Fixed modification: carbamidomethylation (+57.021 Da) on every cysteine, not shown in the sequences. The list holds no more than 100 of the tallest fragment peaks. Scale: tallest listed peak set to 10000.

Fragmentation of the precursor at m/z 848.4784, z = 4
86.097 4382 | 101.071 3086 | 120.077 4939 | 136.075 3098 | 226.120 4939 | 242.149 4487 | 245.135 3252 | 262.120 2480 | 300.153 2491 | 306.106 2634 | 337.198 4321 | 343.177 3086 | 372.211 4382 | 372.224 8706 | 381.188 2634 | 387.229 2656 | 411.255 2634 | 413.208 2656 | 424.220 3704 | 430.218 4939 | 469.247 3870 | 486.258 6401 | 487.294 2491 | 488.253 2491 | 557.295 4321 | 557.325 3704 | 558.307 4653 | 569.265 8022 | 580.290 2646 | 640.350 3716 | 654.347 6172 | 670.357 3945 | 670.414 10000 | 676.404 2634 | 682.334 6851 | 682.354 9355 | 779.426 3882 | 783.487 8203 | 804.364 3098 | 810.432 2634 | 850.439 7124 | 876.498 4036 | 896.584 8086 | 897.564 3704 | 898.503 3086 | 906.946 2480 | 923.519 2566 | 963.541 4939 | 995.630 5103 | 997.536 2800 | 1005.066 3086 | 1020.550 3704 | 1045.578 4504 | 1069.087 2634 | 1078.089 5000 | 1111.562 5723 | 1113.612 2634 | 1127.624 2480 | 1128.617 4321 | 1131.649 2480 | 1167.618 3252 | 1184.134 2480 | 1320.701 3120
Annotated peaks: y3+ +PQK at 372.224, y4+ +N at 486.258, y5+ +A at 557.295, y7+ +LL at 783.487, y9+ +VL at 995.630, b2+ +LQ at 242.149, b10+ at 1020.550, y4-NH3+ at 469.247, Imm-L/I at 86.097, Imm-Q at 101.071
Possible peptides:
1. LQPPSGTELPAFNPIVHPSAITQVLLLANPQK | toss-up
Precursor neutral mass: 3389.884 Da

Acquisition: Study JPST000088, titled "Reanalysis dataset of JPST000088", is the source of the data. Species sampled: Homo sapiens. The digesting enzyme was trypsin. The peptides were measured on TripleTOF 5600.